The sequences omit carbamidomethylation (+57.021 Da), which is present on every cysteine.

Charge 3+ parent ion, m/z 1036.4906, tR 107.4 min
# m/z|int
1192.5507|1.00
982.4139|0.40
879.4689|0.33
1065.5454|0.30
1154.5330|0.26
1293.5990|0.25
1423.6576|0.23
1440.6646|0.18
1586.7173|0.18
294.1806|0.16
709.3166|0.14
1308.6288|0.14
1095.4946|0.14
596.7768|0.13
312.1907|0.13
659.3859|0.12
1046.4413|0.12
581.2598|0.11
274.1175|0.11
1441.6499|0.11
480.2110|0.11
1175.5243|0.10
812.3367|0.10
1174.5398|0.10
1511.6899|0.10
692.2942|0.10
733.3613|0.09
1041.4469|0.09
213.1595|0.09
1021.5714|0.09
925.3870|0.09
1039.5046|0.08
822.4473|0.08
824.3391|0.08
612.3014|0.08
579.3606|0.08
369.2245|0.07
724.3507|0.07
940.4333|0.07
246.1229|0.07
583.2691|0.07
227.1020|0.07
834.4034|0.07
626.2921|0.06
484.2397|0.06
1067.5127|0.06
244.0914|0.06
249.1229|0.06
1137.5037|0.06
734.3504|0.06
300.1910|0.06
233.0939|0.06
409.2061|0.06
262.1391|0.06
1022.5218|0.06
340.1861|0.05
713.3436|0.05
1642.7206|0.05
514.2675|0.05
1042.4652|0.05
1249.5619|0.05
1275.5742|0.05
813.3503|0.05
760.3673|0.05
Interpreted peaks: 262.1391: y2 +DK, 480.2110: y4 +SM, 581.2598: y5 +T, 709.3166: y6 +Q, 824.3391: y7 +D, 925.3870: y8 +T, 982.4139: y9 +G, 1095.4946: y10 +L, 1192.5507: y11 +P, 596.7768: y11++, 1293.5990: y12 +T, 1440.6646: y13 +F, 1511.6899: y14 +A, 1642.7206: y15 +M, 340.1861: b3 +LPE, 583.2691: b5 +NE, 812.3367: b7 +ND, 940.4333: b8 +K, 1039.5046: b9 +V, 1154.5330: b10 +D, 626.2921: b11++ +P, 733.3613: b13++ +LT, 834.4034: b15++ +MA, 1423.6576: b26++, 692.2942: y6-NH3, 1174.5398: y11-H2O, 1175.5243: y11-NH3, 1275.5742: y12-H2O, 813.3503: y15-NH3++, 1137.5037: b10-NH3, 724.3507: b13-H2O++, 312.1907: a3, 227.1020: int. PE, 233.0939: int. TM, 244.0914: int. EN, 249.1229: int. FT, 484.2397: int. PLGTD, 514.2675: int. PLTMA, 612.3014: int. PLGTDQ
Possible sequences:
1) LPENENDKVDPLTMAFTPLGTDQTSMDK, secure
PTMs: none
Monoisotopic mass: 3106.4475 Da
Error: +0.8 ppm
Bond coverage: 20 of 27

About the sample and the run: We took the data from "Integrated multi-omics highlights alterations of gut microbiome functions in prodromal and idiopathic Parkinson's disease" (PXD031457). Experimental condition: organism: human gut metagenome; material: feces. The enzyme used for digestion was trypsin. The mass spectrometer used for acquisition was Q Exactive HF.